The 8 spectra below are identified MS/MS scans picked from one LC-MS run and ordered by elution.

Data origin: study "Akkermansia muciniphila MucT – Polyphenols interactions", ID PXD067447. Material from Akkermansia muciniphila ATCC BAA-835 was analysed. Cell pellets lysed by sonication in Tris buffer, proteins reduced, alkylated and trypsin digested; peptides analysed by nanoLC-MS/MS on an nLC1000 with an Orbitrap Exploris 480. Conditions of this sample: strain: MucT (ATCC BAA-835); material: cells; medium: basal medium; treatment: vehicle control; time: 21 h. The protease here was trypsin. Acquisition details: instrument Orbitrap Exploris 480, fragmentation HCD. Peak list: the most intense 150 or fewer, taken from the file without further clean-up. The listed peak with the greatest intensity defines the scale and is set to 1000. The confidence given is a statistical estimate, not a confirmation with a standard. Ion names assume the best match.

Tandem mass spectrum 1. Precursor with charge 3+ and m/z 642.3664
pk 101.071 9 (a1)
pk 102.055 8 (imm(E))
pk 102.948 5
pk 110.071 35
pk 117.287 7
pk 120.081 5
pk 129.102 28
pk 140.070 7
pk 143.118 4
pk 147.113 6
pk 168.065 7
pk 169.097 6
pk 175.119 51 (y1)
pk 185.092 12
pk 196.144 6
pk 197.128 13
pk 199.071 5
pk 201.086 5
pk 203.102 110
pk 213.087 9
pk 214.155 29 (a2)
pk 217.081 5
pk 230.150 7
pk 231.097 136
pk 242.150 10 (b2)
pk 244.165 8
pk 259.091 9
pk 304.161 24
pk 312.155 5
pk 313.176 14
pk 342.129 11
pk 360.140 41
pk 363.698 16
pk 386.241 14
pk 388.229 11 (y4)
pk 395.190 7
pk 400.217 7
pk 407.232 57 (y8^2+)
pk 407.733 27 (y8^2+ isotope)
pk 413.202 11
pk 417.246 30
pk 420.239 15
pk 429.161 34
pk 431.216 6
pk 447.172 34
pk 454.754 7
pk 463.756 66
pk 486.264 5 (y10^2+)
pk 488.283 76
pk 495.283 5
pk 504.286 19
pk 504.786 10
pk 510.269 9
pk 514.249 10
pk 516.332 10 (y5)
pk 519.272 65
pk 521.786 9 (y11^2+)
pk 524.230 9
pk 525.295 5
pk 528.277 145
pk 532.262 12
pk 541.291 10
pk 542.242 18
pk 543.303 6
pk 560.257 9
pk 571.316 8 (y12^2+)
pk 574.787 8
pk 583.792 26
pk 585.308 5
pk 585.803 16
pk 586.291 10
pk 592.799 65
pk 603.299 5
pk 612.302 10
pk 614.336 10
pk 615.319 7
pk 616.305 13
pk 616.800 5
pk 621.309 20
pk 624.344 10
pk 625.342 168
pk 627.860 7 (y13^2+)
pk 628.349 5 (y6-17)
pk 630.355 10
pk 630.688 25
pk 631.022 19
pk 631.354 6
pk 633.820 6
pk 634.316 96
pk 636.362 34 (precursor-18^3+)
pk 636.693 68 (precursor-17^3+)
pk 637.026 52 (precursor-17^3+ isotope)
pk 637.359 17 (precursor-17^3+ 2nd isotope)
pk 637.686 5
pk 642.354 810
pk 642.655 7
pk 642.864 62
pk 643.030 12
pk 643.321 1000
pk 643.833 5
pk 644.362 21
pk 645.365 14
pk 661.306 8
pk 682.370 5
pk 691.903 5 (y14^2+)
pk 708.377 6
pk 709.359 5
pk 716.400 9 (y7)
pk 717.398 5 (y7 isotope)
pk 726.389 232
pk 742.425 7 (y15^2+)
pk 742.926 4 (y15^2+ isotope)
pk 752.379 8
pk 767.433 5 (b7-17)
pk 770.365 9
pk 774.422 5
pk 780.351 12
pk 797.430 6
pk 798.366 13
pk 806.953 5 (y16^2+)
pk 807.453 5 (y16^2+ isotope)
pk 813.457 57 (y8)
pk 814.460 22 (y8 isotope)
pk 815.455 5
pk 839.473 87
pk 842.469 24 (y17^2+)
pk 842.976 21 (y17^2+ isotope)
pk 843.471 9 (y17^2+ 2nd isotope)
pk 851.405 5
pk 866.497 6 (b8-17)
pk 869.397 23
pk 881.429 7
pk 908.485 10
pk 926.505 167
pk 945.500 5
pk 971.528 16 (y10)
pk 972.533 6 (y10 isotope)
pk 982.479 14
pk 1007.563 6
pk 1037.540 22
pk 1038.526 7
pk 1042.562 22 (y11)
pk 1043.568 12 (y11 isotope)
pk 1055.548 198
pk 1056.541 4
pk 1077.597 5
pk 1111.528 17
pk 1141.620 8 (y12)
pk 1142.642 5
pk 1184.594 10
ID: QIAETKLVAGTPAEKAAAR
Chance of being right: 0.99
Could also be: none found
Backbone bonds with an ion: 13 of 18
Taxon: Akkermansia muciniphila
Another precursor seems to contribute: TEESLTHAIER, 2+, precursor 643.32. Ions: b2 at 231.097, y2 at 304.161, b3 at 360.140, y3 at 417.246, b4 at 447.172, y4 at 488.283, b5 at 560.257, y5 at 625.342, b6 at 661.306, y6 at 726.389, b7 at 798.366, y7 at 839.473, b8 at 869.397, y8 at 926.505, b9 at 982.479, y9 at 1055.548, b10 at 1111.528, y10 at 1184.594

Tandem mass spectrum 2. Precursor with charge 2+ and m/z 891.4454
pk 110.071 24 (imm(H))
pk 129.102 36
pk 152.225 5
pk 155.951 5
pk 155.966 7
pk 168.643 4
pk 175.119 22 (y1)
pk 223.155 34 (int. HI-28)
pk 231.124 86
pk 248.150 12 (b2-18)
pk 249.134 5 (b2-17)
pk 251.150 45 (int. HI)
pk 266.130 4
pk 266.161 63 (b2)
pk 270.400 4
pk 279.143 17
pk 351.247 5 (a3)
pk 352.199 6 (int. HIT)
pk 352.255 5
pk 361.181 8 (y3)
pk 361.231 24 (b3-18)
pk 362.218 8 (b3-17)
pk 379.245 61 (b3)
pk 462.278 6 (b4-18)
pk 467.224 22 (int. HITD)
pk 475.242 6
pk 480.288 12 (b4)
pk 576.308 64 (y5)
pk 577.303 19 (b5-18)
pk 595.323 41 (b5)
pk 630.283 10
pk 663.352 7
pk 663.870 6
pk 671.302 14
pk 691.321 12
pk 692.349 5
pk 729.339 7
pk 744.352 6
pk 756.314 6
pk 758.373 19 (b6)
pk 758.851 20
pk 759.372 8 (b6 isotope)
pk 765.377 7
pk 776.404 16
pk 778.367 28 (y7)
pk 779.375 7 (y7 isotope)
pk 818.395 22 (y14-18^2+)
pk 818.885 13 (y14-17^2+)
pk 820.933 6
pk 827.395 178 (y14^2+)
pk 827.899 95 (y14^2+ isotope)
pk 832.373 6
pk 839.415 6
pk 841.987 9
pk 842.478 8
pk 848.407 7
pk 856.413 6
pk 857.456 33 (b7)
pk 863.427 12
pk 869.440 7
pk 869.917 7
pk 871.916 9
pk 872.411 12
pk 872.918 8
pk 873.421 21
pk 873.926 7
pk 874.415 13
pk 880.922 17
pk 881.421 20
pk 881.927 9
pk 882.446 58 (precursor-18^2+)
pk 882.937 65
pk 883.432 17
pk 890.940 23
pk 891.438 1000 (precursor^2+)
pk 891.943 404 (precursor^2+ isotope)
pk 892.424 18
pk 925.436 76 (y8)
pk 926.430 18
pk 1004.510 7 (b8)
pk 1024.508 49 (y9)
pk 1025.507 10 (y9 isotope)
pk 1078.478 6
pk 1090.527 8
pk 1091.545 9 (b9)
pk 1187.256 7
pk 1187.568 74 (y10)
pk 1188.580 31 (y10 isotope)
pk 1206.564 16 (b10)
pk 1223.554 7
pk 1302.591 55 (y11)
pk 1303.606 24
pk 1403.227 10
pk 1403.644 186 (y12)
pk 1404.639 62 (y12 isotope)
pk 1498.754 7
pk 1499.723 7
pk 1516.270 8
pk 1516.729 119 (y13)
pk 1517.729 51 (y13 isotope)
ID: KHITDYVFSDSKGER
Chance of being right: 0.99
Could also be: none found
Backbone bonds with an ion: 12 of 14
Taxon: Akkermansia muciniphila

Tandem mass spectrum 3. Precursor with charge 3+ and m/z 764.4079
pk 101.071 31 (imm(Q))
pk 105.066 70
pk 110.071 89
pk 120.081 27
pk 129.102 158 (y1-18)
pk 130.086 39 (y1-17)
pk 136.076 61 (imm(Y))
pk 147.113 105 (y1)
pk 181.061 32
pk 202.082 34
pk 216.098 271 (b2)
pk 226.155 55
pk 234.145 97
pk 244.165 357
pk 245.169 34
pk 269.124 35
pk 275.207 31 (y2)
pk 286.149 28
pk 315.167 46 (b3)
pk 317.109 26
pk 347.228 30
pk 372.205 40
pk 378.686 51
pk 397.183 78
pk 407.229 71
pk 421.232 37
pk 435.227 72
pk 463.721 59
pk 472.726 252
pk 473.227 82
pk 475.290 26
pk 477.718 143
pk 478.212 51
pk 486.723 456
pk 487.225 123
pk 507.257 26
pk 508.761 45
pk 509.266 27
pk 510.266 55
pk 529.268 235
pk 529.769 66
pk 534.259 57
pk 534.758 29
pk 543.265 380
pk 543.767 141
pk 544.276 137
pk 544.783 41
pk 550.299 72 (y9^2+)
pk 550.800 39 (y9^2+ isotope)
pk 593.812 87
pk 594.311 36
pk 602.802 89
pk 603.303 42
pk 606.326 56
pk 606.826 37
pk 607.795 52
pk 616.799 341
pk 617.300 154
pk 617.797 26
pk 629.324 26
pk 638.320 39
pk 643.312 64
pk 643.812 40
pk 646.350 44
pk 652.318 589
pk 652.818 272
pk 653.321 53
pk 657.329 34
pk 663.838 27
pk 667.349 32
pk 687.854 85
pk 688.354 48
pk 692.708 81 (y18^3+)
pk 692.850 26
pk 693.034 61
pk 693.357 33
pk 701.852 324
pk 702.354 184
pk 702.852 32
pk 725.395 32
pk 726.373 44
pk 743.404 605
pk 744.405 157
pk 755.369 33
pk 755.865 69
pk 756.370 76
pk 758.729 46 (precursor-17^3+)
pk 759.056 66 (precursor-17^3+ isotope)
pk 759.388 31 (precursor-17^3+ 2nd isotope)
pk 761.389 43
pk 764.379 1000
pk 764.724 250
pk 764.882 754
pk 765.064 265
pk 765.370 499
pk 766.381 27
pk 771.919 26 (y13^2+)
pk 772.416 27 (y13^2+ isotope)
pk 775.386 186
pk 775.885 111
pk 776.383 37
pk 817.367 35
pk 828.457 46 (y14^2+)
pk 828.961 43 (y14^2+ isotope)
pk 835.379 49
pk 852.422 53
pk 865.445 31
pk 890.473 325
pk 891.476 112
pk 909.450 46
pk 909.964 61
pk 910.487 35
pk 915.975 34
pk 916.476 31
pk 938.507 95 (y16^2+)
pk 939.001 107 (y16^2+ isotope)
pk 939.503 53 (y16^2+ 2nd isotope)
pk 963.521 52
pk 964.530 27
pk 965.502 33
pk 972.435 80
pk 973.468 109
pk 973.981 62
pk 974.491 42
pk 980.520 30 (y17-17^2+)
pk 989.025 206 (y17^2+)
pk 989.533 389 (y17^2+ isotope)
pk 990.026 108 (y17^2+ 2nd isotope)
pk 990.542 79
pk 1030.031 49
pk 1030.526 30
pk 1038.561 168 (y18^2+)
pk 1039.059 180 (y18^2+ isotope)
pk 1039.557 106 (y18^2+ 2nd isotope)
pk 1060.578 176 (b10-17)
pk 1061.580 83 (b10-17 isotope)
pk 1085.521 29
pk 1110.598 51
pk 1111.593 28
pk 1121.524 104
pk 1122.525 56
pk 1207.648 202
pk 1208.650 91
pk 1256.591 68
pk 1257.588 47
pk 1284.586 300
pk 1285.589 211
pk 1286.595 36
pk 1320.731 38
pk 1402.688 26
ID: SQVTGYLLSKDYRDGAYVKK
Chance of being right: 0.90
Could also be: none found
Backbone bonds with an ion: 8 of 19
Taxon: Akkermansia muciniphila
Another precursor seems to contribute: TDHRHTSHLFAVFPGNQISK, 3+, precursor 764.73. Ions: y2 at 234.145, y3 at 347.228, y4 at 475.290, y6 at 646.350, y7 at 743.404, b7 at 835.379, y8 at 890.473, b8 at 972.435, b9 at 1085.521, y11 at 1207.648, y12 at 1320.731

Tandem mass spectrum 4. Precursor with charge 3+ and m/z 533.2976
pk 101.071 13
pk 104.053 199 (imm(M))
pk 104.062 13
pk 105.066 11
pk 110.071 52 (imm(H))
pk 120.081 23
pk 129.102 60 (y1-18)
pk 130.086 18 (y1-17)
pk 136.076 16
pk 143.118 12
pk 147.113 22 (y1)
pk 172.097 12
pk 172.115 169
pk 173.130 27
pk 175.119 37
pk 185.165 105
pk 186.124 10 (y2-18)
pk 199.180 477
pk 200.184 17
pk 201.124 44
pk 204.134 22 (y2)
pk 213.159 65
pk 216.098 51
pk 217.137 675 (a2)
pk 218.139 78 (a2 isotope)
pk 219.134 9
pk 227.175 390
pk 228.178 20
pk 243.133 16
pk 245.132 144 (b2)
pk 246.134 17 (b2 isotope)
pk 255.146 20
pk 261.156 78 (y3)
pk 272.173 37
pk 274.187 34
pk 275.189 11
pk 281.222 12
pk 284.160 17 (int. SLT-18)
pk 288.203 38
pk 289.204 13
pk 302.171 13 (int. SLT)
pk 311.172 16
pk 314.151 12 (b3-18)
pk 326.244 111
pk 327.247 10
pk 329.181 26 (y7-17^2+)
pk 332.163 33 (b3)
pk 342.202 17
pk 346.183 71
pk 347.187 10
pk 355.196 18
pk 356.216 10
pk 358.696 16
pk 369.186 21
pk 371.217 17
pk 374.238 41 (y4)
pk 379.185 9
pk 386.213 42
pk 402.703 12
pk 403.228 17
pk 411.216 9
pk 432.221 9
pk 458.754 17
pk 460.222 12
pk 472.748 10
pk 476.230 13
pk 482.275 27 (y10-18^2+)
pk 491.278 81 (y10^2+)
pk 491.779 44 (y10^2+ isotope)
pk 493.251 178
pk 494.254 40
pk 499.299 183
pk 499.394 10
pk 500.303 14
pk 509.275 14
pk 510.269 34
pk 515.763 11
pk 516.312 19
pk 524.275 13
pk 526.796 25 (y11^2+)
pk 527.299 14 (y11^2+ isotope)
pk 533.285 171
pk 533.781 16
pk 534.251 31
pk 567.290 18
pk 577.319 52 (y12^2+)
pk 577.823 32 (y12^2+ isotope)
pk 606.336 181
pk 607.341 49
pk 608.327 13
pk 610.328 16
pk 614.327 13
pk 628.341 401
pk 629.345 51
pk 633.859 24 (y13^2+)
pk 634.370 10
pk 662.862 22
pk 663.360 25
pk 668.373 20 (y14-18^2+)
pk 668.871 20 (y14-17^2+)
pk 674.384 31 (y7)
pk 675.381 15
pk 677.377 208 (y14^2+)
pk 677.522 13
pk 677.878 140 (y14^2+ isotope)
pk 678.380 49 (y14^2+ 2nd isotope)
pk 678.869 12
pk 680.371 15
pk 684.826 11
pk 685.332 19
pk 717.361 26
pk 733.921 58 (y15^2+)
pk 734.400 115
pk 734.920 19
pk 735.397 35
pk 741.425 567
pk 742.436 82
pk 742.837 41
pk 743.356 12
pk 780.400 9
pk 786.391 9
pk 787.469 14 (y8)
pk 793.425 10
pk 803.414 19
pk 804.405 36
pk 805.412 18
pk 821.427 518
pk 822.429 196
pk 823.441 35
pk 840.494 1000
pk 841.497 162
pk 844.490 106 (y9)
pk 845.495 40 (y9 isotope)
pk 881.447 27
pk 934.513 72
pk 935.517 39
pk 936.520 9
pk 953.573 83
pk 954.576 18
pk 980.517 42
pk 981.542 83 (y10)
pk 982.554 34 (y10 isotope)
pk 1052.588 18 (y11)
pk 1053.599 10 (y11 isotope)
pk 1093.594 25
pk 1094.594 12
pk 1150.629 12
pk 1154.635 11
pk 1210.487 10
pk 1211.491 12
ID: MISLTAHGISNVIGGK
Chance of being right: 0.99
Could also be: none found
Backbone bonds with an ion: 13 of 15
Taxon: Akkermansia muciniphila
Another precursor seems to contribute: IIVIEINPR, 2+, precursor 533.84. Ions: y1 at 175.119, b2 at 227.175, y2 at 272.173, b3 at 326.244, y3 at 386.213, y4 at 499.299, y5 at 628.341, y6 at 741.425, y7 at 840.494, y8 at 953.573

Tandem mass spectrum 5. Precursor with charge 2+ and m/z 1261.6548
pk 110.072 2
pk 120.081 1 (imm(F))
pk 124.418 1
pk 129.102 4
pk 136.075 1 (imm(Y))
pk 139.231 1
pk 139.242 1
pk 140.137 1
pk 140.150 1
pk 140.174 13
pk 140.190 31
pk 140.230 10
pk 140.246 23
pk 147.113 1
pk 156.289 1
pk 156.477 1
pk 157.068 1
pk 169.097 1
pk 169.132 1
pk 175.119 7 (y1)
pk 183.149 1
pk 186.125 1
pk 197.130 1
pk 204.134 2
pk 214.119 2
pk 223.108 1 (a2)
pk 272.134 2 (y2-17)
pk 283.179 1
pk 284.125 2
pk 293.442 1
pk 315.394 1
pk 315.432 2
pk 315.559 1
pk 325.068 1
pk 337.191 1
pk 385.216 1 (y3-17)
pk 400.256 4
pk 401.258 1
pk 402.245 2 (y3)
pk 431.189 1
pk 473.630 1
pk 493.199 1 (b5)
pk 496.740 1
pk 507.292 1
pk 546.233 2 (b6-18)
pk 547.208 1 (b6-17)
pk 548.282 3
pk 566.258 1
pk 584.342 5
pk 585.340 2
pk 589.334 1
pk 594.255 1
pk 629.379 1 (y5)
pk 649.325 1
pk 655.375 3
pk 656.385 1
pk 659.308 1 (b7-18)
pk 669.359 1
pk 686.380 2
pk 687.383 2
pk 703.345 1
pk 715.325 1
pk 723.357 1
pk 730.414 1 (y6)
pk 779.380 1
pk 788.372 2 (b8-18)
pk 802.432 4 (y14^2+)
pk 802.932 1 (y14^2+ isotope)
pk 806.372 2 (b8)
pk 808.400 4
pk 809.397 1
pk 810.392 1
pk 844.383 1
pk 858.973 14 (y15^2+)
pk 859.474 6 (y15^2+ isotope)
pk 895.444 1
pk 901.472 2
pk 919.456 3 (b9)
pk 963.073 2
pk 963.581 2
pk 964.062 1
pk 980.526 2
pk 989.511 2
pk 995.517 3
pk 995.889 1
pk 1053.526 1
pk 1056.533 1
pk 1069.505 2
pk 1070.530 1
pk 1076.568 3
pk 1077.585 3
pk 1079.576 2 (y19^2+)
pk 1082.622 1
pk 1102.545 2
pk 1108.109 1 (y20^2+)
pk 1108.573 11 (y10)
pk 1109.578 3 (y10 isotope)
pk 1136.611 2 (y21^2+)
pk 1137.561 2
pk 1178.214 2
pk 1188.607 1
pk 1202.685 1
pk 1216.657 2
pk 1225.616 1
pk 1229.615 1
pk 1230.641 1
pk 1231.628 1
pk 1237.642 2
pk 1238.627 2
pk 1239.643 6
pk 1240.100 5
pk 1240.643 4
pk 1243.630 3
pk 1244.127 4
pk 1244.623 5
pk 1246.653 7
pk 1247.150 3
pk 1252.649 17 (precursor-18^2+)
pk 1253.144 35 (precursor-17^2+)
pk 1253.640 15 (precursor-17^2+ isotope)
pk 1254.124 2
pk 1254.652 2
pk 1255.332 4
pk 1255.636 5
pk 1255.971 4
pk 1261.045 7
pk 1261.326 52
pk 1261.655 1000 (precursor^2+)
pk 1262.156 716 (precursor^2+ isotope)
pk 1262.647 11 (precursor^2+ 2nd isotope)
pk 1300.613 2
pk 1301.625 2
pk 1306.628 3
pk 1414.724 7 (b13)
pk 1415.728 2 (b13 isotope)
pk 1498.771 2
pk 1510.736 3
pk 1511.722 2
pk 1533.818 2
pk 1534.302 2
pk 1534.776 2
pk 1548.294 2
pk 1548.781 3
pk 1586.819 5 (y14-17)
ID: SYGGQALELPRLEGFSSTNIINR
Chance of being right: 0.90
Could also be: none found
Backbone bonds with an ion: 11 of 22
Taxon: Akkermansia muciniphila

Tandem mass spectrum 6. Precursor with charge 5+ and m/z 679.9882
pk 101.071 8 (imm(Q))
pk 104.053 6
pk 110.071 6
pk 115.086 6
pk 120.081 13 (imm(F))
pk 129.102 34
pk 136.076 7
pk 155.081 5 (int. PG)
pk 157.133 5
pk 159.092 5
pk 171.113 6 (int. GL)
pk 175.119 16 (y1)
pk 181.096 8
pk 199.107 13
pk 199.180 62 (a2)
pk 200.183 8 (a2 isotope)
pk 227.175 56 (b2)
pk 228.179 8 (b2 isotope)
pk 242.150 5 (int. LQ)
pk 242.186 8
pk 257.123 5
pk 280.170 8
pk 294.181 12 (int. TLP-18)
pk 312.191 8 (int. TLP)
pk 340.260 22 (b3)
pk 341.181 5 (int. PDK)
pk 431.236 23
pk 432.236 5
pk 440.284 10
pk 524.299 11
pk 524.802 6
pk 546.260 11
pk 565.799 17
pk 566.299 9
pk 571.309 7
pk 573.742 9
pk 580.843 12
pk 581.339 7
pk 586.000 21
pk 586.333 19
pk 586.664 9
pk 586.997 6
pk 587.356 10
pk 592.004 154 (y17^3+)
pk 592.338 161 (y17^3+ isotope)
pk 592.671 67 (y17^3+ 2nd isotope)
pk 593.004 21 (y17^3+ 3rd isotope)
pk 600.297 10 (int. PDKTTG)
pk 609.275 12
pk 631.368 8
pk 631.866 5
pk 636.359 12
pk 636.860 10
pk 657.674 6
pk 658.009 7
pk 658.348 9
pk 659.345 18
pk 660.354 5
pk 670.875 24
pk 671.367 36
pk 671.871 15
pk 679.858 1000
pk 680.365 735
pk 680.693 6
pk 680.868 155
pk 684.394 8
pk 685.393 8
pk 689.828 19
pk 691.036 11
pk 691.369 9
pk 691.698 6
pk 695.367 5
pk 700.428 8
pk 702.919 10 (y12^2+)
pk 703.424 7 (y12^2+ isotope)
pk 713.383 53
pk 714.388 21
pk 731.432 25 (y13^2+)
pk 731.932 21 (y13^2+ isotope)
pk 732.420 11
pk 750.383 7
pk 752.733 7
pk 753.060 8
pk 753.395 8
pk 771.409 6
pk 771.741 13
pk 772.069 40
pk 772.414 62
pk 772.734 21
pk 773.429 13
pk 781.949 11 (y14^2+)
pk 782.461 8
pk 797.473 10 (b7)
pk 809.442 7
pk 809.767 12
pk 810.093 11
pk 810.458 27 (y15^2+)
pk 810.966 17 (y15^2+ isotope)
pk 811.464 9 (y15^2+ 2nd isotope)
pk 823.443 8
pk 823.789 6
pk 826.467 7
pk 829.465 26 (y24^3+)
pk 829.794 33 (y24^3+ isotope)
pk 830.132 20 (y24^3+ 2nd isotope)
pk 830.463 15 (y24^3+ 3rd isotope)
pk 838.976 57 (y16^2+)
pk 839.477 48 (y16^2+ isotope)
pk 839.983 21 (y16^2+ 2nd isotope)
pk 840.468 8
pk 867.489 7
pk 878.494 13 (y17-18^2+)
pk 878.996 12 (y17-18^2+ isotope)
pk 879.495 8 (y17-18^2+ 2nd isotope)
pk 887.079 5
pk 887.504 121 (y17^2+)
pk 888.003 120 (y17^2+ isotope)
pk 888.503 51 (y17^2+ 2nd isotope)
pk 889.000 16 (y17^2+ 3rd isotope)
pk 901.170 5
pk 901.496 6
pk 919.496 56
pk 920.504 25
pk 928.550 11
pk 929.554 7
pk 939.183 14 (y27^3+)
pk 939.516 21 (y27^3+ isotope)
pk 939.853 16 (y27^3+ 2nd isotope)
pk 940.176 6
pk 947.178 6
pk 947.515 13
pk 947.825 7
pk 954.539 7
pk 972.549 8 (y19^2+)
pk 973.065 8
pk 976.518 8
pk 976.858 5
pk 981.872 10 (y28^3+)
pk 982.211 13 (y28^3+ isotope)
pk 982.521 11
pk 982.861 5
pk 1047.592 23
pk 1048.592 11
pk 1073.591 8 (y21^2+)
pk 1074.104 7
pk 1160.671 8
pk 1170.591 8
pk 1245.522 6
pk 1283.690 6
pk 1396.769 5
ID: ILLLQDTLPDKTTGLPGGTGSAIARELLTKFR
Chance of being right: 0.90
Could also be: none found
Backbone bonds with an ion: 15 of 31
Taxon: Akkermansia muciniphila

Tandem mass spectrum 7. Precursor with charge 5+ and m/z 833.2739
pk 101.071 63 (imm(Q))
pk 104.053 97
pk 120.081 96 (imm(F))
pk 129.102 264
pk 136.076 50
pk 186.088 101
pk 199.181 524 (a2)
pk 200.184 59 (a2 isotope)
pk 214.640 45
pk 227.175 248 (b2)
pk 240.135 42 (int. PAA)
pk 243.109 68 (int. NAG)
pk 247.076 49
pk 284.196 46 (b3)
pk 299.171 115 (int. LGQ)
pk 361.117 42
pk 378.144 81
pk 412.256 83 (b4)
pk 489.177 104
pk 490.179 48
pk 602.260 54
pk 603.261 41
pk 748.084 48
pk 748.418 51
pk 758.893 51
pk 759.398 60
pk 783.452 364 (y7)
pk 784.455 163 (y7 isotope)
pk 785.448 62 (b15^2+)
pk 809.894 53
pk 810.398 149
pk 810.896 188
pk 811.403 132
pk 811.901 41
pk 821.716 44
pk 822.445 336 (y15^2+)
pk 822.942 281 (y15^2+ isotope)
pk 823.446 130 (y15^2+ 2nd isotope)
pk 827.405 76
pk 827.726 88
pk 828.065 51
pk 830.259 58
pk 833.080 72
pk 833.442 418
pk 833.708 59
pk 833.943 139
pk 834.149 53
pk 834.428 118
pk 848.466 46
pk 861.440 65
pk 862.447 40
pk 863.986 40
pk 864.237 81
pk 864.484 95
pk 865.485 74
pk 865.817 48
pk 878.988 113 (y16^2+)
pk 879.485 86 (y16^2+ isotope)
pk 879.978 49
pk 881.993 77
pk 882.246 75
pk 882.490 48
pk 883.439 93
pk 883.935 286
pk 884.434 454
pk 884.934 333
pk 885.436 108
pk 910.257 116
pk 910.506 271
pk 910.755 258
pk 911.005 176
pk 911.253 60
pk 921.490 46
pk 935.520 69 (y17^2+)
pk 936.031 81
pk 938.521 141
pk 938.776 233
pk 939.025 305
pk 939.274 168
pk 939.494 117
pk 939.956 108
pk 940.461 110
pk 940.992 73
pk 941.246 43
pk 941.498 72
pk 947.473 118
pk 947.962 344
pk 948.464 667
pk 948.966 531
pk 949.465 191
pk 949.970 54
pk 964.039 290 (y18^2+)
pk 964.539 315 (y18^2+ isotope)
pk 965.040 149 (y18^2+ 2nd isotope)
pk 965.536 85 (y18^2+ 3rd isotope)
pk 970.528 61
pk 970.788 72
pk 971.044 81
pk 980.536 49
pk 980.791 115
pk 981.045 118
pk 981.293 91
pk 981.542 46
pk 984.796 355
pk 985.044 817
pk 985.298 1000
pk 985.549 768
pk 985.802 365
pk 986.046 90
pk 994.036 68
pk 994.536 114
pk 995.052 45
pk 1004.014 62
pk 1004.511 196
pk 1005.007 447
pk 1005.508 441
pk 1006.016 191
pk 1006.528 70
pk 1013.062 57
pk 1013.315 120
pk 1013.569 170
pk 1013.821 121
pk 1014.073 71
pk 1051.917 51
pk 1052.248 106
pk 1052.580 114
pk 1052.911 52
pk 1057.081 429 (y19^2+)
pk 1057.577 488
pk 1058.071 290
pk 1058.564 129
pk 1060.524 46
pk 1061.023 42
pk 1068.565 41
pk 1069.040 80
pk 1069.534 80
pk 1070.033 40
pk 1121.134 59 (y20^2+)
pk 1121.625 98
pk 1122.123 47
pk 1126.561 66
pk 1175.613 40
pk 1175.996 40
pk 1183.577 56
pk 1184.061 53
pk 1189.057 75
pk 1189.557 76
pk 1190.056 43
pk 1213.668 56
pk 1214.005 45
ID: ILGQLNAGDLFRGLTPAALKWGILPAGHRINDPAPVFPR
Chance of being right: 0.90
Could also be: none found
Backbone bonds with an ion: 11 of 38
Taxon: Akkermansia muciniphila
Another precursor seems to contribute: MDNQLQFCTVEEAVEEIRQGR, 3+, precursor 832.39. Ions: b2 at 247.076, b3 at 361.117, b4 at 489.177, b5 at 602.260, y9 at 1057.577

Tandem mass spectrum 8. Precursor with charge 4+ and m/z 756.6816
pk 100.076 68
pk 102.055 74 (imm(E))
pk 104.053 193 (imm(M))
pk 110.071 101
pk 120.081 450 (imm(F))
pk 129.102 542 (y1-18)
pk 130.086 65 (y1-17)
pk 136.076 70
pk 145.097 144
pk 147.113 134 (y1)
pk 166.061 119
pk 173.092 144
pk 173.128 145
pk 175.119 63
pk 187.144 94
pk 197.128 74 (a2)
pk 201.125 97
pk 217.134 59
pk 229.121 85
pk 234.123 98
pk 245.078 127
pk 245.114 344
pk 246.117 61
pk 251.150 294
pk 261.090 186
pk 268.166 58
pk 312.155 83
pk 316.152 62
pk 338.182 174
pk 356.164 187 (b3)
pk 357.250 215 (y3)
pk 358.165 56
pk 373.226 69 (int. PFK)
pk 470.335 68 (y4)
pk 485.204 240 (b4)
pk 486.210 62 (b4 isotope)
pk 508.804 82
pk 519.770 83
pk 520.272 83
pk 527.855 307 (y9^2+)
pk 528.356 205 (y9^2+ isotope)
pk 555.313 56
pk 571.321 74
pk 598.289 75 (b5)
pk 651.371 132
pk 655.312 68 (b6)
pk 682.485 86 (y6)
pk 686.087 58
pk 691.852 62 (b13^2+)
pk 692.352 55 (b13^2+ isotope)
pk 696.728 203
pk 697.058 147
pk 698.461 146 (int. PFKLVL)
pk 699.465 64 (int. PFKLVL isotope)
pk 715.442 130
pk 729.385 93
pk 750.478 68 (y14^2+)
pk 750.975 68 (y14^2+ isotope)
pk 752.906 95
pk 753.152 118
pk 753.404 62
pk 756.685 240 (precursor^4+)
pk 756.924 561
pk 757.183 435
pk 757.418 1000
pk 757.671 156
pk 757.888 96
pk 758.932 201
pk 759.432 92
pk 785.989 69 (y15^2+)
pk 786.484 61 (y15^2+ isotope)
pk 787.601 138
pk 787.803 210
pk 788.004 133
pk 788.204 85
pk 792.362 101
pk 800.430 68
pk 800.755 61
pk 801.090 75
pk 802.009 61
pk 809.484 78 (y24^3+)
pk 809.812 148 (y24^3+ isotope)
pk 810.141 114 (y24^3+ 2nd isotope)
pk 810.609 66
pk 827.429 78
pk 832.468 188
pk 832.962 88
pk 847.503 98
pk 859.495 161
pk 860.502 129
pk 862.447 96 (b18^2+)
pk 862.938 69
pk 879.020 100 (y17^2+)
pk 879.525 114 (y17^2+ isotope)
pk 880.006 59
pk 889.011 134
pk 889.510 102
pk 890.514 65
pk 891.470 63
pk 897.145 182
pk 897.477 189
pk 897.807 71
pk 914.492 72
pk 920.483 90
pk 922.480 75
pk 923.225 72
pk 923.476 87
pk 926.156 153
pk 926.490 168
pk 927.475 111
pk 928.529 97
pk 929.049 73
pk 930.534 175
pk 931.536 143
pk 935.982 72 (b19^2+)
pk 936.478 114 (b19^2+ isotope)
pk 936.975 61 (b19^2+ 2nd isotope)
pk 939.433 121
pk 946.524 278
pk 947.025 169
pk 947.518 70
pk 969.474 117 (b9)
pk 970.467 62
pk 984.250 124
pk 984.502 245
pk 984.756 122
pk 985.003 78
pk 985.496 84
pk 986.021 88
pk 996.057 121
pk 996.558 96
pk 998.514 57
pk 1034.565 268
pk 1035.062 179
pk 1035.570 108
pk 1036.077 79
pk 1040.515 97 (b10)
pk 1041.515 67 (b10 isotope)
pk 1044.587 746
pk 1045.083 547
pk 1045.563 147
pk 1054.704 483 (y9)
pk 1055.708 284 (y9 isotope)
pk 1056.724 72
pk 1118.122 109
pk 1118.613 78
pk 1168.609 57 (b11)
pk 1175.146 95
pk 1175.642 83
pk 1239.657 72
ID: [Gln->pyro-Glu]-QIMELGAKDAKVDAAAGAFVPFKLVLPLK
Chance of being right: 0.99
Could also be: none found
Backbone bonds with an ion: 18 of 28
Taxon: Akkermansia muciniphila